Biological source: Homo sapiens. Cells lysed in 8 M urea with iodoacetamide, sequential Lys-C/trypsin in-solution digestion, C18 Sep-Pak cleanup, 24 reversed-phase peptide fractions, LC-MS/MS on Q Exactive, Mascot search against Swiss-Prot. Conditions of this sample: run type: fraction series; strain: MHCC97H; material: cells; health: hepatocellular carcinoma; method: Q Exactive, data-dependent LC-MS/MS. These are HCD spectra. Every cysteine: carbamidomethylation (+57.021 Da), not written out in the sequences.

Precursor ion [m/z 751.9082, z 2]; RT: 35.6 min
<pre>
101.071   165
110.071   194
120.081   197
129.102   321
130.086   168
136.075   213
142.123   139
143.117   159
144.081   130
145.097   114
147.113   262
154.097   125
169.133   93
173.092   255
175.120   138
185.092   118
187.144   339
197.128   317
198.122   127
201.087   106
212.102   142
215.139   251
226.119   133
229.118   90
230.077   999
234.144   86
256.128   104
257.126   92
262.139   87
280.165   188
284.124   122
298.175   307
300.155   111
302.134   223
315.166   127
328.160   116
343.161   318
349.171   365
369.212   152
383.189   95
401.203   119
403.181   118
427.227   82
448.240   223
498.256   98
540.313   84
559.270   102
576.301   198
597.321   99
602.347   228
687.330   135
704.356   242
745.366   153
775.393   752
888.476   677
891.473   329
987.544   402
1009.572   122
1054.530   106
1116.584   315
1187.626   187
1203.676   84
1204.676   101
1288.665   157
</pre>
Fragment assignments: 147.11 (y1 +K), 262.14 (y2 +D), 349.17 (y3 +S), 448.24 (y4 +V), 576.30 (y5 +Q), 704.36 (y6 +Q), 775.39 (y7 +A), 888.48 (y8 +I), 987.54 (y9 +V), 1116.58 (y10 +E), 1187.63 (y11 +A), 1288.67 (y12 +T), 215.14 (b2 +LT), 129.10 (y1-H2O), 130.09 (y1-NH3), 559.27 (y5-NH3), 687.33 (y6-NH3), 197.13 (b2-H2O), 298.18 (b3-H2O), 369.21 (b4-H2O), 498.26 (b5-H2O), 597.32 (b6-H2O), 187.14 (a2), 145.10 (TA-CO internal), 173.09 (TA internal), 201.09 (AE internal), 229.12 (EV internal), 257.13 (QQ internal), 284.12 (TAE-H2O internal), 300.16 (AEV internal), 302.13 (TAE internal), 315.17 (QVS internal), 328.16 (AQQ internal), 401.20 (TAEV internal), 403.18 (TTAE internal), 427.23 (AQQV internal), 101.07 (imm(Q))
Peptide: LTTAEVIAQQVSDK
Confidence: very strong, 99%
Formula: C64H111N17O24
Matched intensity: 62%
Protein match: NADP-dependent malic enzyme (ME1, P48163)
Protein positions: 479-492
Protein's organism: Homo sapiens
Measured neutral mass: 1501.802 Da
Order taken from the database: L1-T2